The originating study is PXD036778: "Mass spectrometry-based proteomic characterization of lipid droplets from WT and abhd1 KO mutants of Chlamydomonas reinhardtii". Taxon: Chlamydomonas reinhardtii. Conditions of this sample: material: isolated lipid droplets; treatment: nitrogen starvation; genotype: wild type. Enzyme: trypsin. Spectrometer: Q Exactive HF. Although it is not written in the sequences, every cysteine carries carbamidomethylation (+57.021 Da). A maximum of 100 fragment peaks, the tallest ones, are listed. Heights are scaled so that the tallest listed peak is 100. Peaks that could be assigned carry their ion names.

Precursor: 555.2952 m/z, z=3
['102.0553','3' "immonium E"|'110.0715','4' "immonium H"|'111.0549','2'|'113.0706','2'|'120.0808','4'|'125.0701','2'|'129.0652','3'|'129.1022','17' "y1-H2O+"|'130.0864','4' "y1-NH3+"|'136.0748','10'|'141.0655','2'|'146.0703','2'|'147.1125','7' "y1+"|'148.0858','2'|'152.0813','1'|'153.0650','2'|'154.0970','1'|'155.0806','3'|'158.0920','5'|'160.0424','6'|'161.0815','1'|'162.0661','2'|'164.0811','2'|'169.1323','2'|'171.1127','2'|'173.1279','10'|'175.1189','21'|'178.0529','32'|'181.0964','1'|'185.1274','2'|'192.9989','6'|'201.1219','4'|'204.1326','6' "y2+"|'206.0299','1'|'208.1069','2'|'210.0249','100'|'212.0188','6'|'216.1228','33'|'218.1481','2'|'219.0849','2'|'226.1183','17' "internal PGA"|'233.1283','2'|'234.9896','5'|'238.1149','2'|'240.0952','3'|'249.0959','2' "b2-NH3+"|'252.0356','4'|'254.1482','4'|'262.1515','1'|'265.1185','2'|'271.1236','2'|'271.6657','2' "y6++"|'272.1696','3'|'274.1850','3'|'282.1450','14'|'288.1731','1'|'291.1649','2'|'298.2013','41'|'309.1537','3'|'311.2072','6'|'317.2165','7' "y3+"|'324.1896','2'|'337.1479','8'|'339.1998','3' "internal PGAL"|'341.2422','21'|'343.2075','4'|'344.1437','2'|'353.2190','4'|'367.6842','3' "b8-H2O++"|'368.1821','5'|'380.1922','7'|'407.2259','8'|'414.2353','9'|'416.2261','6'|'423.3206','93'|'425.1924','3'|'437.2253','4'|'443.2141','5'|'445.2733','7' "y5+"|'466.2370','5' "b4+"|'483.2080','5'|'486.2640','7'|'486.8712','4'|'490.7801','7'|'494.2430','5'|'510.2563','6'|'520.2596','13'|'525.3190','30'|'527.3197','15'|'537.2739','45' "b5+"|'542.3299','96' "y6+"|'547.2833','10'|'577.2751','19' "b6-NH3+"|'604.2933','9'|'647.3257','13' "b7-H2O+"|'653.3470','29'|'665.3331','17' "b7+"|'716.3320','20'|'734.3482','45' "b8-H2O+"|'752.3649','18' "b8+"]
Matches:
1. QHTVAGASLEQPGALGK, very strong, 99%
Elemental formula: C71H118N22O24
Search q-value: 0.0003
From protein: intramembrane prenyl-peptidase Rce1 (CHLRE_01g042150v5, A0A2K3E7G3)
Location: 186-202
Taxon: Chlamydomonas reinhardtii